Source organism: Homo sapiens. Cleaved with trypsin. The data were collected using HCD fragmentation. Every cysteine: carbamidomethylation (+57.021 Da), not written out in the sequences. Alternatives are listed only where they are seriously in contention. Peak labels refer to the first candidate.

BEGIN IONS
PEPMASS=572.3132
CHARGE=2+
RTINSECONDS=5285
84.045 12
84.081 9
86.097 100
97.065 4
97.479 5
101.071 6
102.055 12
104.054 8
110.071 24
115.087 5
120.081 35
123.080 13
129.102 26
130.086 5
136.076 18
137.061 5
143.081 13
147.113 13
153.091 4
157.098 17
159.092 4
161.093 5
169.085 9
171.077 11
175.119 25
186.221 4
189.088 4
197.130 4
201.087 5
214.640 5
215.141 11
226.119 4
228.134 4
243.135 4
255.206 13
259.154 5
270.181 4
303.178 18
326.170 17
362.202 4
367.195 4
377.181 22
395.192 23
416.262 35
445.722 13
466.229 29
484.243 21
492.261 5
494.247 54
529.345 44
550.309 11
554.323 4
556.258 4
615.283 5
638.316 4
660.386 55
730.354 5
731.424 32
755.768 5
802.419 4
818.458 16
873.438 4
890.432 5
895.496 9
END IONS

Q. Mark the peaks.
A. {"175.119": "y1 +R", "303.178": "y2 +Q", "416.262": "y3 +L", "529.345": "y4 +L", "660.386": "y5 +M", "731.424": "y6 +A", "818.458": "y7 +S", "326.170": "b3 +[-17.0265]-QLT", "484.243": "b5 +SA", "615.283": "b6 +M", "395.192": "b4-H2O", "466.229": "b5-H2O", "84.045": "a1", "197.130": "a2", "161.093": "int TS-CO", "171.077": "int TS-H2O", "189.088": "int TS", "215.141": "int LT", "86.097": "imm. L/I", "101.071": "imm. Q", "104.054": "imm. M"}

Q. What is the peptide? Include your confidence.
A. [-17.0265]-QLTSAMLLQR
Conf.: almost certain
Close rivals: none found

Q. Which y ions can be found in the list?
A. y1, y2, y3, y4, y5, y6 and y7.

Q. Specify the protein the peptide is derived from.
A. E3 SUMO-protein ligase PIAS2 (PIAS2, O75928), residues 298 to 307.

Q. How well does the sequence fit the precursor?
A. The expected m/z is 572.3132, making the error +0.1 ppm.

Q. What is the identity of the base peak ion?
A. The ion at m/z 86.097 is imm. L/I, corresponding to the immonium ion of leucine or isoleucine.